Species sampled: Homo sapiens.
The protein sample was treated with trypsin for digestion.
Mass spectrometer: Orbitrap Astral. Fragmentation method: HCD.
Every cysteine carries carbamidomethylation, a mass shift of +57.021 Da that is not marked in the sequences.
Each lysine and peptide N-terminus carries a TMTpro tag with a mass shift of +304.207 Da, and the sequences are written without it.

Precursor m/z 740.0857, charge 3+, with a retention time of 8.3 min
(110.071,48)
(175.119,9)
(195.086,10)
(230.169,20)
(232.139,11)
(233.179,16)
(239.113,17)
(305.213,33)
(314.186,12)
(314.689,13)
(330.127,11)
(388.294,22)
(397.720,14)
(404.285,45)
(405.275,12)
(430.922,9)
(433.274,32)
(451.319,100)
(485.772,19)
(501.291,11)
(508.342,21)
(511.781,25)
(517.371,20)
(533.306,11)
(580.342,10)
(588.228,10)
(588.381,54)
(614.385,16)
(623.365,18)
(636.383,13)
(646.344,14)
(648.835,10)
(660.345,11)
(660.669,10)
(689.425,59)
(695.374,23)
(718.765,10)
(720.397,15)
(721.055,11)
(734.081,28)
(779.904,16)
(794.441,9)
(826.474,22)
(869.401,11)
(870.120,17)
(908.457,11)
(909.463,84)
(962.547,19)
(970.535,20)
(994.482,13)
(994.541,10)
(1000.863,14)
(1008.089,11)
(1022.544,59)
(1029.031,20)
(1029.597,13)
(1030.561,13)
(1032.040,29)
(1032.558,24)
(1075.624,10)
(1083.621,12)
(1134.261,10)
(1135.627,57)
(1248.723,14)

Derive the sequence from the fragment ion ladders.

The precursor sits at m/z 740.0857 with charge 3+, so the neutral mass is 2217.235 Da.

y series from the C-terminal end, starting value H2O + H+ (19.018):
y1 451.319: +432.301 = K(+304.21)
y2 588.381: +137.062 = H
y3 689.425: +101.044 = T
y4 826.474: +137.049 = H
y6 970.535: +144.061 = a gap, perhaps G + S
y7 1083.621: +113.086 = L/I
MH+ minus the last y ion: 1134.62 = a stretch of undetermined residues

b ladder as read from the N-terminus, with a proton (1.007) as the base:
b1 433.274: +432.267 = Q with the terminal +304.21
b2 580.342: +147.068 = F
b3 695.374: +115.032 = D
b4 794.441: +99.067 = V
b5 909.463: +115.022 = D
b6 1022.544: +113.081 = L/I
b7 1135.627: +113.083 = L/I
b8 1248.723: +113.096 = L/I

From these steps alone: QFDVDLLL<144.061>HTHK. Mass does not tell L from I, so L stands for either.

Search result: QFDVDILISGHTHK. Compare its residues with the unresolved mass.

Gap 144.061 -> SG (144.053)
Its calculated mass is 2217.240 Da, and the precursor gives 2217.235.

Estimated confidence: 99%
Marked peaks:
y1: 451.319
y2: 588.381
y3: 689.425
y4: 826.474
y6: 970.535
y6(2+): 485.772
y7: 1083.621
b1: 433.274
b2: 580.342
b3: 695.374
b4: 794.441
b5: 909.463
b6: 1022.544
b7: 1135.627
b8: 1248.723
y7-H2O(2+): 533.306
a1: 405.275
prec-H2O(3+): 734.081
int. GH: 195.086
int. HT: 239.113
int. DVD: 330.127
imm H: 110.071
cleaved tag: 305.213